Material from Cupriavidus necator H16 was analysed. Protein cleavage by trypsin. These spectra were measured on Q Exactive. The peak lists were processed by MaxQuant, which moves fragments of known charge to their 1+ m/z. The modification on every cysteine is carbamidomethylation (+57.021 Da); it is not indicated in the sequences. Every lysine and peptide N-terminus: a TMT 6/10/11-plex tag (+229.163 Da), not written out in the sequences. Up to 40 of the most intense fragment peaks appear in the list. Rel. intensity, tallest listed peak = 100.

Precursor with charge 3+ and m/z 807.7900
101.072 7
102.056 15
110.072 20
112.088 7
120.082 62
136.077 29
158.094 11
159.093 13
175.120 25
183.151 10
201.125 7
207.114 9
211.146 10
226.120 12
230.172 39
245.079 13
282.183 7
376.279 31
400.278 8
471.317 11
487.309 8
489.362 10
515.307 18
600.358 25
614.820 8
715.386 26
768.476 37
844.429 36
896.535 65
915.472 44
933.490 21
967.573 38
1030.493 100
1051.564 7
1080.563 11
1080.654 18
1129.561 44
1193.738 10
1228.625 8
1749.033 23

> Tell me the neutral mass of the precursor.
2420.348 Da, from (m/z − 1.00728) × 3.

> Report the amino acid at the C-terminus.
That is arginine (R).

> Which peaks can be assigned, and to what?
102.056 E immonium, 112.088 R-NH3 immonium, 158.094 y(1)-NH3, 175.120 y(1), 183.151 internal PL-CO, 211.146 internal PL, 226.120 internal GAP, 230.172 cleaved tag, 245.079 internal ED, 282.183 internal APL, 400.278 b(2), 471.317 b(3), 600.358 b(4), 715.386 b(5), 768.476 y(8), 844.429 b(6), 896.535 y(10), 915.472 b(7), 967.573 y(11), 1030.493 b(8), 1080.654 y(12), 1129.561 b(9), 1193.738 y(13), 1228.625 b(10)

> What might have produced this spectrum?
AVAEDEADVVILAGAPLAGLAAR (prob. 99%)

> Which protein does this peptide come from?
Hydantoin racemase (H16_A3073, Q0K773), residues 167 to 189.

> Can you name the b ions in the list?
b2, b3, b4, b5, b6, b7, b8, b9 and b10.